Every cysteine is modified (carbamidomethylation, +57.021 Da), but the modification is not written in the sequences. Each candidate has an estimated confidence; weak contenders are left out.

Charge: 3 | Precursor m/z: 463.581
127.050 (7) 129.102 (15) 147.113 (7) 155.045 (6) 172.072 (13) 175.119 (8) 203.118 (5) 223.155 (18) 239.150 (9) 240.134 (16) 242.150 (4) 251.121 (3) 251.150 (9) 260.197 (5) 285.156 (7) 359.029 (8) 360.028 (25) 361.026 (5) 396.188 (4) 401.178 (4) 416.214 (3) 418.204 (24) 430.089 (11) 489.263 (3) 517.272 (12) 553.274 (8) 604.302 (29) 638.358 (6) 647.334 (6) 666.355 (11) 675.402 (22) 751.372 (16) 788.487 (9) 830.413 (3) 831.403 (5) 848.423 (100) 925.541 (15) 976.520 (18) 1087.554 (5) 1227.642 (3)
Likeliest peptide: GNLQKPFSVNER
Confidence in the match: 99%
Modifications: none
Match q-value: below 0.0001
Order taken from the database: N10-E11
Peak assignments:
155.045 b2-NH3
172.072 b2
175.119 y1
242.150 int. LQ
285.156 b3
396.188 b4-NH3
401.178 y3-NH3
418.204 y3
517.272 y4
604.302 y5
638.358 b6
666.355 y11++
751.372 y6
830.413 y7-H2O
831.403 y7-NH3
848.423 y7
976.520 y8
1087.554 y9-NH3

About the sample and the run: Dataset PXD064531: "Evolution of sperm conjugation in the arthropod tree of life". Sample conditions: organism: Cuerna striata; material: spermatostyles (pooled from several males); extract: SDS-PAGE gel slice, in-gel tryptic digest; fraction: gel slice 2. Digested with trypsin. Instrument = Orbitrap Fusion Lumos.